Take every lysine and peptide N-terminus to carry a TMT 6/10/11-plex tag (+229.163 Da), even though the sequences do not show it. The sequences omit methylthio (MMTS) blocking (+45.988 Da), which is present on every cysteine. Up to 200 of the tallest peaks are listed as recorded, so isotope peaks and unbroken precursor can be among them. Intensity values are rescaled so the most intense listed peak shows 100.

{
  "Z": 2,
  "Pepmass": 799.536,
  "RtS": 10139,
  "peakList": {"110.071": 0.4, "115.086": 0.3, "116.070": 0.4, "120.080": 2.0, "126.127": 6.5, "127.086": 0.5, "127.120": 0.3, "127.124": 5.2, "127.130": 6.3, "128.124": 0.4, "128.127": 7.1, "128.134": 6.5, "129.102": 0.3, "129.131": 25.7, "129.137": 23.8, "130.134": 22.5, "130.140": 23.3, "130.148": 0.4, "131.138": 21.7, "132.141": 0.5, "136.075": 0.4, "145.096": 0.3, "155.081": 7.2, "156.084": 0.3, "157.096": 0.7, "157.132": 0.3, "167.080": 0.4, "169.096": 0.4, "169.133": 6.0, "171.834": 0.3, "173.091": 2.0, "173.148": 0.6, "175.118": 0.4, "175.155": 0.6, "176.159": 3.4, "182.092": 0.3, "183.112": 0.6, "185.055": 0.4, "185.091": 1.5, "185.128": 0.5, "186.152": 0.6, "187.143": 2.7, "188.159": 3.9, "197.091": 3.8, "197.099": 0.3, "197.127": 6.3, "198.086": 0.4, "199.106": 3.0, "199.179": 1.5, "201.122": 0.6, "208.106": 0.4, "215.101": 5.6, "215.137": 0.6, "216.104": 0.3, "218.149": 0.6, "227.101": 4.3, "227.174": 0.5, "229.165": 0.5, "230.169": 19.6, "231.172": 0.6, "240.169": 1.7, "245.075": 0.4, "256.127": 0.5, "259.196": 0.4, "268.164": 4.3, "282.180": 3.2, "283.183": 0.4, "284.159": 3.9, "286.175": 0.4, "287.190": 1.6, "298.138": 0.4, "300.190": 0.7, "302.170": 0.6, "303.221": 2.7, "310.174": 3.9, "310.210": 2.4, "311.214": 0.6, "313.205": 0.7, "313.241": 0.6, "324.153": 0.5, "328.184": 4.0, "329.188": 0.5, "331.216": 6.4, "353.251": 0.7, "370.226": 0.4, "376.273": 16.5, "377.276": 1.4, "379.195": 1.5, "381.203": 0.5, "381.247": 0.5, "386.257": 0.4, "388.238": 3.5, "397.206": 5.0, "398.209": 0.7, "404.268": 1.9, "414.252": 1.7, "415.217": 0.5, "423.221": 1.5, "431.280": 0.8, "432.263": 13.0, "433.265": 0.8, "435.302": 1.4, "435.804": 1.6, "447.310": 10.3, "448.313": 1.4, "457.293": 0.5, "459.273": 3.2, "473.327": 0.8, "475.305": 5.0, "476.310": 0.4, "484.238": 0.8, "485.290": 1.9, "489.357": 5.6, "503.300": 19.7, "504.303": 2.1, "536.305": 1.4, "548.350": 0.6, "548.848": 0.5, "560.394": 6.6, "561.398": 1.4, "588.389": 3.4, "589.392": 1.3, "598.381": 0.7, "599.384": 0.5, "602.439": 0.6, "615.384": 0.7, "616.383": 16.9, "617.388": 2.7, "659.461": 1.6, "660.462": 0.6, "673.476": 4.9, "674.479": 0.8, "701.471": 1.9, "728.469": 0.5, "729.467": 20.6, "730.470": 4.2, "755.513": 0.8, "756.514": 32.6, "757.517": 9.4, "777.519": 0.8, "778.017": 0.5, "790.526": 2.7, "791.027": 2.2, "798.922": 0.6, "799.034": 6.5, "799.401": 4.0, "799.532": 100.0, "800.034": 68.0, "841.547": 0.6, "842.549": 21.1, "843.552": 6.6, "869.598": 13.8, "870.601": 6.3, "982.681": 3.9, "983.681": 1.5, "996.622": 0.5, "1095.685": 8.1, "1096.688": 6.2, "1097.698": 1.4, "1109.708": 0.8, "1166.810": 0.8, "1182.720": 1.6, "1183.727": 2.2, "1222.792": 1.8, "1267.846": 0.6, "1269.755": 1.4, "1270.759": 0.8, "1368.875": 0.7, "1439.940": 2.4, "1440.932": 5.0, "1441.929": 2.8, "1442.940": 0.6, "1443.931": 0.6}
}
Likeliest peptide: TTALLLPGIIK - 0.99
PTMs: only the fixed ones
Monoisotopic mass: 1597.0584 Da
Matched intensity: 77%
Bond coverage: 10 of 10
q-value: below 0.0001
Annotation: 799.532 parent 2+, 800.034 parent 2+ iso1, 756.514 y(5), 129.131 reporter ion, 129.137 reporter ion, 130.140 reporter ion, 130.134 reporter ion, 131.138 reporter ion, 842.549 b(6), 729.467 b(5), 503.300 b(3), 230.169 cleaved tag, 616.383 b(4), 376.273 y(1), 869.598 y(6), 432.263 b(2), 757.517 y(5) iso1, 155.081 internal PG, 128.127 reporter ion, 843.552 b(6) iso1, 128.134 reporter ion, 126.127 reporter ion, 331.216 b(1), 127.130 reporter ion, 870.601 y(6) iso1, 489.357 y(2), 127.124 reporter ion, 475.305 a(3), 268.164 internal LPG, 730.470 b(5) iso1, 982.681 y(7), 588.389 a(4), 790.526 parent-H2O 2+, 303.221 a(1), 617.388 b(4) iso1, 791.027 parent-H2O 2+ iso1, 504.303 b(3) iso1, 173.091 internal TA, 701.471 a(5), 404.268 a(2), 485.290 b(3)-H2O, 1222.792 b(10), 414.252 b(2)-H2O, 659.461 y(4), 435.804 y(6) 2+ iso1, 199.179 internal LL-CO, 983.681 y(7) iso1, 377.276 y(1) iso1, 435.302 y(6) 2+, 589.392 a(4) iso1, 1166.810 y(9), 433.265 b(2) iso1, 1109.708 b(9), 231.172 cleaved tag iso1, 602.439 y(3), 1267.846 y(10), 660.462 y(4) iso1, 996.622 b(8), 132.141 reporter ion iso1, 185.128 internal AL, 227.174 internal LL, 127.086 internal PG-CO, 381.247 internal LLPG, 286.175 internal TAL, 476.310 a(3) iso1, 130.148 reporter ion, 128.124 reporter ion, 127.120 reporter ion, 156.084 internal PG iso1, 157.132 internal AL-CO, 145.096 internal TA-CO

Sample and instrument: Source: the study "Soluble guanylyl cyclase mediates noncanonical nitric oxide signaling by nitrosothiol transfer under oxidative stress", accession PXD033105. The study's record names Mus musculus and Rattus norvegicus. Digestion protease: trypsin. For these measurements the instrument was Q Exactive HF.